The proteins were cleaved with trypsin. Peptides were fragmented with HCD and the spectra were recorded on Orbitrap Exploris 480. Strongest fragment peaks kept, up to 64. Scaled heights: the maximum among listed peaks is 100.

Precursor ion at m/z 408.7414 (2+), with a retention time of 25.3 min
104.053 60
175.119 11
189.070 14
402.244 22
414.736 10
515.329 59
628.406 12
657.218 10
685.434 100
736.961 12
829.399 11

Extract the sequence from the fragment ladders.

Precursor m/z 408.7414, charge 2+, neutral mass 815.468 Da.

Start at 19.018 (water plus a proton) and follow the y series from the C-terminus:
y1 175.119: +156.101 = R
y3 402.244: +227.125 = a gap that could be A + R, or L/I + N, or Q + V
y4 515.329: +113.085 = L/I
y5 628.406: +113.077 = L/I
y6 685.434: +57.028 = G
Remaining mass between the last y ion and MH+: 131.04 = M

These steps get as far as MGLL<gap 227.125>R, leaving the gaps open. Each L may be isoleucine.

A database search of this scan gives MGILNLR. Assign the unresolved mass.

227.125: NL, 227.127 by calculation
Total: 815.469 Da calculated, 815.468 Da from the precursor.

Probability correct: 99%
Ion assignments: y6 at 685.434, M immonium at 104.053, y4 at 515.329, y3 at 402.244, b2 at 189.070, y5 at 628.406, y1 at 175.119